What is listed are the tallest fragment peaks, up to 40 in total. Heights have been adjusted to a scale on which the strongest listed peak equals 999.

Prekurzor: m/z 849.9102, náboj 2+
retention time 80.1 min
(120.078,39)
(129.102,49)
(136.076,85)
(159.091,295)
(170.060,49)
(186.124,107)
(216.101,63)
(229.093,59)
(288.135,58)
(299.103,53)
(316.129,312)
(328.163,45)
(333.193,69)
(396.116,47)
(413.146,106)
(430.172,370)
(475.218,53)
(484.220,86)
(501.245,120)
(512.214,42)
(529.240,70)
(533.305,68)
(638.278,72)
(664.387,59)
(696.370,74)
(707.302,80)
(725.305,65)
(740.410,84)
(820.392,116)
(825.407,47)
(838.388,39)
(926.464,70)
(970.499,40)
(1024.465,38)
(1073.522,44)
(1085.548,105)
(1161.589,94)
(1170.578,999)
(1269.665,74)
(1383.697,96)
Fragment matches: y_2 (333.193), y_4 (533.305), y_5 (696.370), y_6 (825.407), y_7 (926.464), y_8 (1073.522), y_9 (1170.578), y_10 (1269.665), y_11 (1383.697), b_2 (316.129), b_3 (430.172), b_4 (529.240), y_1-H2O (129.102), b_3-NH3 (413.146), b_4-NH3 (512.214), a_2 (288.135), a_4 (501.245), internal-PFTE (475.218), internal-PFTEY (638.278), imm F (120.078), imm Y (136.076), imm W (159.091)
Assignment: WENVPFTEYSIWK
Estimated confidence: near certain, 99%
Modifications: none
Elemental formula: C83H111N17O22
Mass error: -1.8 ppm
Intensity explained: 72%
Bonds covered: 9 of 12
Protein match: Uncharacterized protein (SMACR_02671, A0A8S9A356)
Organism: Sordaria macrospora
Observed mass: 1697.806 Da
Order not shown by the fragments: W1-E2, S10-I11, W12-K13

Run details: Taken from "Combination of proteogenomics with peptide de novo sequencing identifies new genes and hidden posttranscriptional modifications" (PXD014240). The biological material was derived from Sordaria macrospora. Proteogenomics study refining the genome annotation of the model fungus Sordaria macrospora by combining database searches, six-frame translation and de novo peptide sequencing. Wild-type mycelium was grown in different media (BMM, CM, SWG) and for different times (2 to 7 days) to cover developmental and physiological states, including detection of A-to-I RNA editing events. Experimental condition: strain: R19027 (wild type); genotype: wild type; genome: PRJNA391581; material: mycelium; time: 7 days; medium: BMM liquid medium; method: trypsin digestion, pH 8. Proteolysis was carried out with trypsin.